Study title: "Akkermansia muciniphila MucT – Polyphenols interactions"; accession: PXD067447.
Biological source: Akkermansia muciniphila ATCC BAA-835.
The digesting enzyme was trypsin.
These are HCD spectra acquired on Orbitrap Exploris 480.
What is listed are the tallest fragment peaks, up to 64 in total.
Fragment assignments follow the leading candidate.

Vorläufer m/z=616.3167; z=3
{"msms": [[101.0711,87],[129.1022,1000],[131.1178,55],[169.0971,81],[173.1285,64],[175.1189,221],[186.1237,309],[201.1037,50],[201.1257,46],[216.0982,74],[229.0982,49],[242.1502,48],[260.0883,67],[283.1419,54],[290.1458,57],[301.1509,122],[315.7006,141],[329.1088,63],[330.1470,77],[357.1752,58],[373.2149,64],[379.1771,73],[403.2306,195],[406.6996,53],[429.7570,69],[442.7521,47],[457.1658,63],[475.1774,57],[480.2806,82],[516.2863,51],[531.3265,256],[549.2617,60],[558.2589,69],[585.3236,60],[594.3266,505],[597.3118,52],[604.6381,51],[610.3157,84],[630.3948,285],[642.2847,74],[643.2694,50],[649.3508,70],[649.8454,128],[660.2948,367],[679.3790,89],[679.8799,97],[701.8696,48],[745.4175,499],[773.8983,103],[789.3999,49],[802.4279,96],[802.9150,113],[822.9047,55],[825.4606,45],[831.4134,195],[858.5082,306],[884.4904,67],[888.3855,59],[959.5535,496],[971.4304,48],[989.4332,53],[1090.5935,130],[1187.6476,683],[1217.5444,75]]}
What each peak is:
m/z 175.1189: y(1)
m/z 290.1458: y(2)
m/z 403.2306: y(3)
m/z 531.3265: y(4)
m/z 630.3948: y(5)
m/z 315.7006: y(5)^2
m/z 745.4175: y(6)
m/z 373.2149: y(6)^2
m/z 858.5082: y(7)
m/z 429.7570: y(7)^2
m/z 959.5535: y(8)
m/z 480.2806: y(8)^2
m/z 1090.5935: y(9)
m/z 1187.6476: y(10)
m/z 594.3266: y(10)^2
m/z 701.8696: y(12)^2
m/z 773.8983: y(14)^2
m/z 831.4134: y(15)^2
m/z 597.3118: y(16)^3
m/z 186.1237: b(2)
m/z 301.1509: b(3)
m/z 660.2948: b(7)
m/z 379.1771: b(8)^2
m/z 888.3855: b(9)
m/z 989.4332: b(10)
m/z 1217.5444: b(12)
m/z 585.3236: y(10)-H2O^2
m/z 649.3508: y(11)-H2O^2
m/z 649.8454: y(11)-NH3^2
m/z 822.9047: y(15)-NH3^2
m/z 169.0971: b(2)-NH3
m/z 283.1419: b(3)-H2O
m/z 642.2847: b(7)-H2O
m/z 643.2694: b(7)-NH3
m/z 971.4304: b(10)-H2O
m/z 610.3157: precursor-H2O^3
m/z 216.0982: internal SQ
m/z 260.0883: internal DGS
m/z 330.1470: internal PMT
m/z 558.2589: internal PMTLD
m/z 101.0711: imm(Q)
Sequences that fit:
1) GKDGSSQPMTLDVKLDR (prob. 99%)
Mods: none
Elemental formula: C76H131N23O28S
Monoisotopic mass: 1845.9255 Da
Precursor mass error: +1.5 ppm
Share of listed intensity explained: 73%
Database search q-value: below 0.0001
Residues the ladder does not order: G4-S5, S6-Q7